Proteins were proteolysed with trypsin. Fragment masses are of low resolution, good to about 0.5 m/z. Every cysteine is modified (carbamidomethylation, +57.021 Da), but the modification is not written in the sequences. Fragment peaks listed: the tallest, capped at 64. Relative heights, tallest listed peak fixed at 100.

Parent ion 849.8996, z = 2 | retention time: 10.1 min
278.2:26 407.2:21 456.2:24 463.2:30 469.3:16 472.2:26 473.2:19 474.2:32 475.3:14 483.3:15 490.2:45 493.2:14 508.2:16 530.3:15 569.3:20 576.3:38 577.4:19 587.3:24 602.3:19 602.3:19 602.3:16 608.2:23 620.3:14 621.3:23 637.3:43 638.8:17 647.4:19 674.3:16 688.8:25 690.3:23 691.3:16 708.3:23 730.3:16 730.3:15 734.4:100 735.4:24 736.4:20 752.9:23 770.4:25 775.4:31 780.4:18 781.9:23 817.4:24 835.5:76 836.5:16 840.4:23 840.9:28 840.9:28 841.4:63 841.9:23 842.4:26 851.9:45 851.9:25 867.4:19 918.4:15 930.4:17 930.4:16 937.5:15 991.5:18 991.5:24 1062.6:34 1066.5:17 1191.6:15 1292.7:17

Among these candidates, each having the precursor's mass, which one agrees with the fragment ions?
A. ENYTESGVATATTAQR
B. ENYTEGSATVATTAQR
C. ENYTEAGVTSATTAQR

ENYTEAGVTSATTAQR, labeled C. Totals of matched b and y ions: 10 for A, 11 for B and 13 for C.

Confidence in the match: 99%
Identified fragments: 734.4 = y7, 835.5 = y8, 490.2 = b4-H2O, 637.3 = b5, 576.3 = y5, 1062.6 = y11, 840.9 = prec-H2O^2+, 817.4 = y8-H2O, 991.5 = y10, 735.4 = y7 13C, 708.3 = b6, 690.3 = b6-H2O, 407.2 = b3, 577.4 = y5 13C, 647.4 = y6, 1292.7 = y13, 836.5 = y8 13C, 508.2 = b4, 1191.6 = y12, 475.3 = y4, 620.3 = b5-NH3